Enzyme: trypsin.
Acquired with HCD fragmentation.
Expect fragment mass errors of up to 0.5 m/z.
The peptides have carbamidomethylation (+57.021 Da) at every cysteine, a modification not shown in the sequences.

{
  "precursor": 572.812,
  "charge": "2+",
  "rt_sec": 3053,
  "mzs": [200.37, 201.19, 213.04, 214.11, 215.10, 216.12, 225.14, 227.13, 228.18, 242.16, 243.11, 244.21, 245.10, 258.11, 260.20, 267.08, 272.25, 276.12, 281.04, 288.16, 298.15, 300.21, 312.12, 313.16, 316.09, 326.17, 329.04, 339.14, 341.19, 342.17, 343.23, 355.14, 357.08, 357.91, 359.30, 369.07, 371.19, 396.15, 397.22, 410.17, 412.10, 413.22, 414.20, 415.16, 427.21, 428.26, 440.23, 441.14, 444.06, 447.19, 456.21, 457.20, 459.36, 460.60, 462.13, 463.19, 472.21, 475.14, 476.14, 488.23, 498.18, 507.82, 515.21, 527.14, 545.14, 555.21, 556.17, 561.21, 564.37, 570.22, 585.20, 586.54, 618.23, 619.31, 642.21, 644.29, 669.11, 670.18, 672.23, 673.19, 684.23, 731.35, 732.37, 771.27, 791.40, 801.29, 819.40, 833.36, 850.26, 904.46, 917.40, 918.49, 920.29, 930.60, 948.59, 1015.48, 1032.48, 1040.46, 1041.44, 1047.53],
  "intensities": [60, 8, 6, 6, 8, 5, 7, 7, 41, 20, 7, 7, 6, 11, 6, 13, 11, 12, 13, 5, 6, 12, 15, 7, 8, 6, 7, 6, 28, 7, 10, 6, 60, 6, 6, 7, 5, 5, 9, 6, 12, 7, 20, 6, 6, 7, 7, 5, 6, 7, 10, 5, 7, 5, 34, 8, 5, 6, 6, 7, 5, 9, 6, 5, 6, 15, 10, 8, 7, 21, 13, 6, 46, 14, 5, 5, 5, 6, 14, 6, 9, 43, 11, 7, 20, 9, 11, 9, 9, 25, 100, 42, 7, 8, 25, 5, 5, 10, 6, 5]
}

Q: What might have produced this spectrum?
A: NIWLGVWEK
ID confidence: very high, 99%

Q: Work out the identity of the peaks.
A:
y2+: 276.12
y3+: 462.13
y4+: 561.21
y4++: 281.04
y5+: 618.23
y6+: 731.35
y7+: 917.40
b2+: 228.18
b3+: 414.20
y2-H2O+: 258.11
b3-H2O+: 396.15
b3-NH3+: 397.22
b3+ 13C: 415.16
y3+ 13C: 463.19
y5+ 13C: 619.31
y6+ 13C: 732.37
y7+ 13C: 918.49